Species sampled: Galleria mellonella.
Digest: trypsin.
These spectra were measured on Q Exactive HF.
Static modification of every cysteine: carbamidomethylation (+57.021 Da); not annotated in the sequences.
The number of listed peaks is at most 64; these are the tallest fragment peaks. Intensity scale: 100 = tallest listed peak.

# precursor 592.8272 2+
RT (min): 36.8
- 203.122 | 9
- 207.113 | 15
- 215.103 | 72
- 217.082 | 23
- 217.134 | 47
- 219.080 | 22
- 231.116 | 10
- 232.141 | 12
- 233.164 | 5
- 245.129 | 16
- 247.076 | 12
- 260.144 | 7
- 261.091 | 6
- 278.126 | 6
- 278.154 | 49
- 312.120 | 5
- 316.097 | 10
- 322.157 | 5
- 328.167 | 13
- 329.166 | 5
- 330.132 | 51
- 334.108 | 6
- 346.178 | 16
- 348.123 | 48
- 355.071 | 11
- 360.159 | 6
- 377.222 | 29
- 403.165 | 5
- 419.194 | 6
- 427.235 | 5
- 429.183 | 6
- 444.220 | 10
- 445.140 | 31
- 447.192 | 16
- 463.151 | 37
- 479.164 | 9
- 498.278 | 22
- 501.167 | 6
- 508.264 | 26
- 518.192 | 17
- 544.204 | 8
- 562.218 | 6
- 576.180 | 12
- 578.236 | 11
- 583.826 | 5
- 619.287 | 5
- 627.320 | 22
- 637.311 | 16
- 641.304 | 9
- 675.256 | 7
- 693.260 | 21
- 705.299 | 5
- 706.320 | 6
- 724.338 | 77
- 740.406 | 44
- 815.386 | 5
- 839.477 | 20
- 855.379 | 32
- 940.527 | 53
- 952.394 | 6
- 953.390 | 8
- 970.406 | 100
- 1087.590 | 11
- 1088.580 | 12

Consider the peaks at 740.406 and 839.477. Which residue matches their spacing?
The interval measures 99.071 and matches valine (V), residue mass 99.068.

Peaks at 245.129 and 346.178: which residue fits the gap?
The distance between the peaks is 101.049, which fits the residue mass of threonine (T), 101.048.

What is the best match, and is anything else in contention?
{"PFTVLESVHR": "high"}

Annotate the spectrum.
{"940.527": "y8", "217.134": "a2", "740.406": "y6", "498.278": "y4", "627.320": "y5", "839.477": "y7", "346.178": "b3", "245.129": "b2", "328.167": "b3-H2O", "1087.590": "y9", "427.235": "b4-H2O", "583.826": "p-H2O²⁺"}